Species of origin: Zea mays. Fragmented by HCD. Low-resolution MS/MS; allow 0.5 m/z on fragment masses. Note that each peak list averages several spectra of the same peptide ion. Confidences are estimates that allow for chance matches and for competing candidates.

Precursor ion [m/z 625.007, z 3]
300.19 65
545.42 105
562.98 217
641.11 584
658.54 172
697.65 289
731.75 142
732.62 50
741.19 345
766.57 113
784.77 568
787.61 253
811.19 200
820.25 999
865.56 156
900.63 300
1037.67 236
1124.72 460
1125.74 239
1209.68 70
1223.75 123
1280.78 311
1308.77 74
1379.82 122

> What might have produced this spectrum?
SFASSLGVSHLELEGVIK
Certainty: confident, 99%

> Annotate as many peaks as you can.
m/z 545.42: y5
m/z 562.98: y10^2
m/z 641.11: y12^2
m/z 658.54: y6
m/z 697.65: y13^2
m/z 741.19: y14^2
m/z 784.77: y15^2
m/z 787.61: y7
m/z 811.19: y16-H2O^2
m/z 820.25: y16^2
m/z 900.63: y8
m/z 1037.67: y9
m/z 1124.72: y10
m/z 1125.74: y10 iso1
m/z 1223.75: y11
m/z 1280.78: y12